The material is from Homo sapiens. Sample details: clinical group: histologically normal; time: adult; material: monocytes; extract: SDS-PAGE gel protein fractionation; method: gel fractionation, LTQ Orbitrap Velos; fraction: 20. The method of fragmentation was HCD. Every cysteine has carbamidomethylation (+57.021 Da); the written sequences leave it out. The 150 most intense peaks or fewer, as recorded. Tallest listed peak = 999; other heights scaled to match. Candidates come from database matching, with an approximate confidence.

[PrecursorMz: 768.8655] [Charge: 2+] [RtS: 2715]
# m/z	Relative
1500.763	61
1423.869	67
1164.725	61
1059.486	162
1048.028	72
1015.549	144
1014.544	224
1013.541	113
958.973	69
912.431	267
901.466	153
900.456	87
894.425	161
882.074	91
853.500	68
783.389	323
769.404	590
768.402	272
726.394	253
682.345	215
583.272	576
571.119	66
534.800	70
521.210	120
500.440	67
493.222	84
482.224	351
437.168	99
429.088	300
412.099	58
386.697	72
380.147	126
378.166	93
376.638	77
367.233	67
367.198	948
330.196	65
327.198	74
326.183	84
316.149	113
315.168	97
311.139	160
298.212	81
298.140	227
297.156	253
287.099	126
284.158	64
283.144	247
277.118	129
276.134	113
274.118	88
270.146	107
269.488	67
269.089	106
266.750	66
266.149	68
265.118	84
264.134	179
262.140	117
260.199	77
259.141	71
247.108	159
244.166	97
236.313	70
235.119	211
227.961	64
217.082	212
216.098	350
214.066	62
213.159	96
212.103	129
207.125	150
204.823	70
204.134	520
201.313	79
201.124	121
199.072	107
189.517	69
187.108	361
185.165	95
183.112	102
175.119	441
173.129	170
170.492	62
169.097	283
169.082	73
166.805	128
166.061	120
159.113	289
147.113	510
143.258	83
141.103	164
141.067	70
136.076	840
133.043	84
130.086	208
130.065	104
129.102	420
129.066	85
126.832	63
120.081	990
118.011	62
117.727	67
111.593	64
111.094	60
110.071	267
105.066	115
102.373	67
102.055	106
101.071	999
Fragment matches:
| m/z | ion |
|---|---|
| 147.113 | y1 +K |
| 204.134 | y2 +G |
| 367.198 | y3 +Y |
| 482.224 | y4 +D |
| 583.272 | y5 +T |
| 682.345 | y6 +V |
| 783.389 | y7 +T |
| 912.431 | y8 +Q[+0.9840] |
| 187.108 | b2 +VS |
| 315.168 | b3 +Q |
| 129.102 | y1-H2O |
| 130.086 | y1-NH3 |
| 894.425 | y8-H2O |
| 169.097 | b2-H2O |
| 297.156 | b3-H2O |
| 298.140 | b3-NH3 |
| 159.113 | a2 |
| 173.129 | TV-CO internal |
| 183.112 | TV-H2O internal |
| 199.072 | TD-H2O internal |
| 201.124 | TV internal |
| 216.098 | SQ internal |
| 217.082 | TD internal |
| 277.118 | FQ[+0.9840] internal |
| 283.144 | YF-CO internal |
| 311.139 | YF internal |
| 316.149 | VTD internal |
| 378.166 | FQ[+0.9840]T internal |
| 380.147 | TDY internal |
| 437.168 | TDYG internal |
| 101.071 | Imm-Q |
| 120.081 | Imm-F |
| 136.076 | Imm-Y |
What it could be:
1. VSQYFQ[+0.9840]TVTDYGK (0.99)
PTMs: deamidation on Q6
Theoretical neutral mass: 1535.7144 Da
Precursor mass error: +1.3 ppm
Matched intensity: 55%
Protein match: Apolipoprotein A-II (APOA2, P02652)
Organism: Homo sapiens
Precursor neutral mass: 1535.716 Da
Stretches of unproven order: V1-S2, Y4-F5